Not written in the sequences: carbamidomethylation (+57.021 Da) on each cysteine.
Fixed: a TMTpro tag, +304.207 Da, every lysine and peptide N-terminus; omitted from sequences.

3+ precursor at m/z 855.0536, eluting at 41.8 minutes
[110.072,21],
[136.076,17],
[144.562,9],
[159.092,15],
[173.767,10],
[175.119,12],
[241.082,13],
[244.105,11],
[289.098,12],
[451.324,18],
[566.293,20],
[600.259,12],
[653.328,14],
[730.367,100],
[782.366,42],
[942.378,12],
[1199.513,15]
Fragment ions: {"175.12": "y1", "730.37": "y6", "566.29": "b2", "653.33": "b3", "782.37": "b4", "1199.51": "b7", "289.10": "CQ internal", "136.08": "imm. Y", "159.09": "imm. W"}
Possible peptides:
- TCSECQELYWGDPGLQCR	0.90
Calculated monoisotopic mass: 2562.1262 Da
Error: +5.0 ppm
Bonds covered: 6 of 17
Protein: Laminin subunit beta-2 (Lamb2, Q61292)
Species: Mus musculus

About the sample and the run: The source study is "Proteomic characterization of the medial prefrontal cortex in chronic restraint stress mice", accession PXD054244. Sample organism: Mus musculus. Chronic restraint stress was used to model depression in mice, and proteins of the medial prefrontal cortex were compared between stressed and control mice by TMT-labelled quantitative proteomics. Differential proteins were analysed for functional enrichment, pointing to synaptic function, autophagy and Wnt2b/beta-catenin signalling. Conditions of this sample: material: medial prefrontal cortex. Proteins were subjected to digestion with trypsin. The instrument was Orbitrap Fusion Lumos.